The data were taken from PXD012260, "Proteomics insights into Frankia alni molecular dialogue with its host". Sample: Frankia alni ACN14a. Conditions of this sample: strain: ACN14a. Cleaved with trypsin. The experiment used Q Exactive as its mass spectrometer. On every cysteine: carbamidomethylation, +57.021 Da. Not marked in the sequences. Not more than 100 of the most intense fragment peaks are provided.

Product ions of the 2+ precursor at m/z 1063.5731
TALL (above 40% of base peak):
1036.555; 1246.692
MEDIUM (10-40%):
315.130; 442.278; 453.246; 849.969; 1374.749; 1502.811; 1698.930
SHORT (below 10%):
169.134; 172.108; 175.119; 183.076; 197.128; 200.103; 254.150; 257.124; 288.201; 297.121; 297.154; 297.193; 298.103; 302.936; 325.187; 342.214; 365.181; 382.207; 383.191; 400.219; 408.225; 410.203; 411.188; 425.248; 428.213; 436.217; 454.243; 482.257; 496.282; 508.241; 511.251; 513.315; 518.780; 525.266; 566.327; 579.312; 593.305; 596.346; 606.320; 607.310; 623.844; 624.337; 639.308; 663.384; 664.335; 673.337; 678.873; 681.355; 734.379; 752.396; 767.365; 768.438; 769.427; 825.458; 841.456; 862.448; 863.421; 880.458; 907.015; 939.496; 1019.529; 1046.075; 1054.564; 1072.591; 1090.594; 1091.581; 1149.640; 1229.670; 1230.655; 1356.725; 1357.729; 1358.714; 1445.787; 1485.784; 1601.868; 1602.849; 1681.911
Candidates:
1. QADLPVGAQPLPNGPGTAPGIR (confidence 0.99)
PTMs: none
Chemical formula: C93H152N28O29
Bond coverage: 17 of 21
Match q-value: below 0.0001
Species: Frankia alni
Measured neutral mass: 2125.132 Da
Order not fixed by the main ion series: Q1-A2, P15-T17, P19-G20
Annotation: 169.134 (int. PV-CO) | 172.108 (a2+) | 175.119 (y1+) | 183.076 (b2-NH3+) | 197.128 (int. PV) | 200.103 (b2+) | 254.150 (int. PVG) | 257.124 (int. GAQ) | 288.201 (y2+) | 297.121 (b3-H2O+) | 297.154 (int. AQP) | 298.103 (b3-NH3+) | 315.130 (b3+) | 325.187 (int. LPN) | 382.207 (int. LPNG) | 400.219 (a4+) | 410.203 (b4-H2O+) | 411.188 (b4-NH3+) | 425.248 (y4-NH3+) | 428.213 (b4+) | 442.278 (y4+) | 453.246 (int. PVGAQ) | 496.282 (y5-NH3+) | 508.241 (b5-NH3+) | 513.315 (y5+) | 518.780 (y11++) | 525.266 (b5+) | 596.346 (y6-H2O+) | 606.320 (b6-H2O+) | 607.310 (b6-NH3+) | 623.844 (y13++) | 624.337 (b6+) | 664.335 (b7-NH3+) | 678.873 (y14-H2O++) | 681.355 (b7+) | 734.379 (b8-H2O+) | 752.396 (b8+) | 768.438 (y8+) | 825.458 (y9+) | 841.456 (y18-NH3++) | 849.969 (y18++) | 862.448 (b9-H2O+) | 863.421 (b9-NH3+) | 880.458 (b9+) | 939.496 (y10+) | 1019.529 (y11-NH3+) | 1036.555 (y11+) | 1054.564 (precursor-H2O++) | 1072.591 (b11-H2O+) | 1090.594 (b11+) | 1149.640 (y12+) | 1229.670 (y13-NH3+) | 1246.692 (y13+) | 1356.725 (y14-H2O+) | 1357.729 (y14-NH3+) | 1358.714 (b14+) | 1374.749 (y14+) | 1445.787 (y15+) | 1485.784 (y16-NH3+) | 1502.811 (y16+) | 1601.868 (y17+) | 1681.911 (y18-NH3+) | 1698.930 (y18+)